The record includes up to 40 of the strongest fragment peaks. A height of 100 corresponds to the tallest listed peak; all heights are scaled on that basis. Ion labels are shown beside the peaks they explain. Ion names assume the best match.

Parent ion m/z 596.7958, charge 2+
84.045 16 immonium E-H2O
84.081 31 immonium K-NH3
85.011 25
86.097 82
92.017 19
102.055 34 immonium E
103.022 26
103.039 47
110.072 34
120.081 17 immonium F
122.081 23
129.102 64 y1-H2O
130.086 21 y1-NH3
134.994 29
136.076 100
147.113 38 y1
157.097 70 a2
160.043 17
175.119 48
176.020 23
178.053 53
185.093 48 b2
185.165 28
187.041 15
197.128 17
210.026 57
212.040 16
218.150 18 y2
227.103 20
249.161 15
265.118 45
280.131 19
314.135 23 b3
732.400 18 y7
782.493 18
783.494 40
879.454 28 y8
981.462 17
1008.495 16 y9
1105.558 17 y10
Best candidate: SPEFTNAVEAK
Match confidence: secure, 99%
Modifications: none
Formula: C52H81N13O19
Mass error: -0.1 ppm
Matched intensity: 36%
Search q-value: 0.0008
Organism: Saccharomyces cerevisiae
Neutral mass: 1191.577 Da
Order not shown by the fragments: T5-E9

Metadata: Organisms in this study: Chlamydomonas reinhardtii and Saccharomyces cerevisiae. Sample conditions: material: cell lysate; medium: full medium with 2% glucose; extract: GFP-Trap co-immunoprecipitation, on-bead tryptic digest. The proteins were cleaved with trypsin. Which instrument? Q Exactive HF. The peak lists were processed by MaxQuant, which moves fragments of known charge to their 1+ m/z.